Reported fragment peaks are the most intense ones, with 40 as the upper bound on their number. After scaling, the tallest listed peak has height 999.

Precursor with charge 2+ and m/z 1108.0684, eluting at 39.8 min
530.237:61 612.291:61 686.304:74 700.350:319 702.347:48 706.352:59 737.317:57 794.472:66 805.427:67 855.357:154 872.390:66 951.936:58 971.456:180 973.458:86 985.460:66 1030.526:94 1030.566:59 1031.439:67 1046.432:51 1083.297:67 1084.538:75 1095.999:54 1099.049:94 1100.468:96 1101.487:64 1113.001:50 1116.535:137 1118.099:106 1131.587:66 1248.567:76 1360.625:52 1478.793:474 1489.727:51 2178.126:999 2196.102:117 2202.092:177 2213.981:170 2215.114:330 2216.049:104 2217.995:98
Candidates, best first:
  VELDDNWVITPQVM[Oxidation]GQVQK (confidence 0.90)
Modifications: oxidation on M14
Theoretical neutral mass: 2214.0991 Da
Precursor mass error: +10.5 ppm
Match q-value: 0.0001
Source protein: TonB-dependent receptor (CCNA_03227, A0A0H3CB54)
Taxon: Caulobacter vibrioides
Measured neutral mass: 2214.122 Da
Residues whose order the peaks leave open: V1-N6, P11-Q12, M14-K19
Labelled peaks:
  686.304 b(6)
  706.352 y(6)
  805.427 y(7)
  855.357 b(7)-NH3
  872.390 b(7)
  971.456 b(8)
  1030.526 y(9)
  1084.538 b(9)
  1099.049 p-H2O++
  1131.587 y(10)
  2215.114 p

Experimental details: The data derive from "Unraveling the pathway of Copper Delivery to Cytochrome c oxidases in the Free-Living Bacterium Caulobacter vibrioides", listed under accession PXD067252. The analysed material came from Caulobacter vibrioides NA1000. Recorded for this sample: strain: NA1000; material: whole cells. The proteins were cleaved with trypsin. Source instrument: timsTOF Pro.